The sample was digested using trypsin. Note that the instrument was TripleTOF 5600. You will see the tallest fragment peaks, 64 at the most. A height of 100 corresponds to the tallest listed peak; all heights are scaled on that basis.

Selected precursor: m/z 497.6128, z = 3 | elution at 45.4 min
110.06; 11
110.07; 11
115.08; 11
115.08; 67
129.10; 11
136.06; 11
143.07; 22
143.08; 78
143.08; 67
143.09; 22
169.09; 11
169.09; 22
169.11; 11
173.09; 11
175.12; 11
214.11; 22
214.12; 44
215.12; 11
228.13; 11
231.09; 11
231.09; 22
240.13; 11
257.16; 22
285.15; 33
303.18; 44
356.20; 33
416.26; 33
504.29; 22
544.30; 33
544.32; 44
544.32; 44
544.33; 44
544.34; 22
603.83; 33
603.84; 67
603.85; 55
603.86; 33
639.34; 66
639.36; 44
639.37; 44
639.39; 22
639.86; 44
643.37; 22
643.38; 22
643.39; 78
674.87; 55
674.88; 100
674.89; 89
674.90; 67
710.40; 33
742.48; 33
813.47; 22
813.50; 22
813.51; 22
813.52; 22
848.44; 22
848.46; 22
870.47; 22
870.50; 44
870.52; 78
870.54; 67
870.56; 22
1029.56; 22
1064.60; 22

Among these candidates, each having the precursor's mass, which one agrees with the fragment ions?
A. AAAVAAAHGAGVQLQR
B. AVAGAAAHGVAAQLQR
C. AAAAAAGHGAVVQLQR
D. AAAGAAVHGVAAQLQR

Option C.

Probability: 0.99
Annotation:
674.88,y_14++
643.39,y_5
870.52,y_8
143.08,b_2
603.84,y_12++
214.12,b_3
303.18,y_2
544.32,y_4
639.36,y_13++
639.86,y_13++ iso1
285.15,b_4
356.20,b_5
416.26,y_3
710.40,y_15++
504.29,y_9++
813.50,y_7
848.44,b_11
1064.60,y_10
110.07,imm H
175.12,y_1